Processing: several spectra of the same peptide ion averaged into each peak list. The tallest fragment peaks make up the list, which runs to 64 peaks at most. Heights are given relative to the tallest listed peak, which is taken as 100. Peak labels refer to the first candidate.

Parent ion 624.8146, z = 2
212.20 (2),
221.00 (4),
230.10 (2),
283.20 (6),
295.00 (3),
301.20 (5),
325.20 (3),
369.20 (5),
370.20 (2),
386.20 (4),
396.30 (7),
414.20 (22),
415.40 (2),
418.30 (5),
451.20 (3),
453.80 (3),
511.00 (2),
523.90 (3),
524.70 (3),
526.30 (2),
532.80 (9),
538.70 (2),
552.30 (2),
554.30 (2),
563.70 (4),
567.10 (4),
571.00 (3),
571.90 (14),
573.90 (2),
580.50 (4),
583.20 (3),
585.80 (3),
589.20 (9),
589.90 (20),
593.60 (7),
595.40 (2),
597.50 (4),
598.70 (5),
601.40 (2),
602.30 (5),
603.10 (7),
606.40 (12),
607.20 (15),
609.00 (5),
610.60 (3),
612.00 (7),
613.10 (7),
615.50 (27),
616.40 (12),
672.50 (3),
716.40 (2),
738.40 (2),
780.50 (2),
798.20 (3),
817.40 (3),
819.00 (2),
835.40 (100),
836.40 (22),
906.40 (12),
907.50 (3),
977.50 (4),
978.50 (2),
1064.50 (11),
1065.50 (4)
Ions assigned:
325.20	b4-H2O
386.20	a5
396.30	b5-H2O
414.20	b5
415.40	b5 isotope
418.30	y7++
451.20	y3
453.80	y8++
532.80	y10++
552.30	y4
589.20	y11++
615.50	precursor-H2O++
738.40	y6
817.40	y7-H2O
835.40	y7
836.40	y7 isotope
906.40	y8
907.50	y8 isotope
977.50	y9
978.50	y9 isotope
1064.50	y10
1065.50	y10 isotope
Shortlist:
#1 AISAAPEGTFER [99%]
Modifications: none; Elemental formula: C54H85N15O19; Theoretical neutral mass: 1247.6146 Da; Species: Schizosaccharomyces pombe; Order not fixed by the main ion series: E7-G8, F10-R12

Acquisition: Species of origin: Schizosaccharomyces pombe. For these spectra the fragmentation method was CID. Fragment m/z values are accurate only to about 0.5.